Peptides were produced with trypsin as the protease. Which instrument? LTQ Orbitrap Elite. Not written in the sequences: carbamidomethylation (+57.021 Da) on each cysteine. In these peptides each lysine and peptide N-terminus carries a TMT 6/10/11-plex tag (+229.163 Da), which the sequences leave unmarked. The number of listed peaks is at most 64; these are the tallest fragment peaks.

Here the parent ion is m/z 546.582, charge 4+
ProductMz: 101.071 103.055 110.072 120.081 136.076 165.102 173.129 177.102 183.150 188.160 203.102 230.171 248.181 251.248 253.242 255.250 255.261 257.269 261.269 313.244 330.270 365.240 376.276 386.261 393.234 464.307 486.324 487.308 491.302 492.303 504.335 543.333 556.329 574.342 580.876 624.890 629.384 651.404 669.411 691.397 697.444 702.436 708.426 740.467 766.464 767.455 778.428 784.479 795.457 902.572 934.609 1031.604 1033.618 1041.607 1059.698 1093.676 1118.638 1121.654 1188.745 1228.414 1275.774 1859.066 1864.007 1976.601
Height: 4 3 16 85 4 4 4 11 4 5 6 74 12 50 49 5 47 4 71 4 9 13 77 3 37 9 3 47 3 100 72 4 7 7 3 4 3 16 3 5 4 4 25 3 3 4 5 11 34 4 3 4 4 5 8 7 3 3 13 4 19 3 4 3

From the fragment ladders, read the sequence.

Since the precursor at m/z 546.582 has charge 4+, its neutral mass is 2182.299 Da.

y series, C-terminal end first, starting from the mass of water plus a proton (19.018):
y1 376.276: +357.258 = K(+229.16)
y2 504.335: +128.059 = Q
y3 651.404: +147.069 = F
y4 708.426: +57.022 = G
y5 795.457: +87.031 = S
Delta mass, final y ion to intact peptide (MH+): 1387.85 = unidentified residues

In the b series, reading runs from the N-terminus and begins at a proton (1.007):
b1 393.234: +392.227 = Y with the terminal +229.16
b2 492.303: +99.069 = V
b4 702.436: +210.133 = possibly L/I + P
b5 1059.698: +357.262 = K(+229.16)
b6 1188.745: +129.047 = E
b7 1275.774: +87.029 = S

From b 1275.774, y 795.457 and the neutral mass: 113.08 = L/I

Sequence with mass gaps: YV[210.133]KESLSGFQK. L stands for leucine or isoleucine, which have the same mass.

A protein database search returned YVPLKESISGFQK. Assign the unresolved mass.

210.133 Da is PL, whose residues add up to 210.137.
The peptide's calculated mass is 2182.297 Da.

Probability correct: 99%
What each peak is: 376.28 y1, 504.34 y2, 651.40 y3, 708.43 y4, 795.46 y5, 393.23 b1, 492.30 b2, 702.44 b4, 1059.70 b5, 1188.75 b6, 1275.77 b7, 486.32 y2-18, 487.31 y2-17, 691.40 y4-17, 778.43 y5-17, 629.38 b7-18^2, 365.24 a1, 464.31 a2, 556.33 KES-18 internal, 574.34 KES internal, 697.44 PLKE internal, 784.48 PLKES internal, 101.07 immonium Q, 120.08 immonium F, 136.08 immonium Y, 230.17 intact tag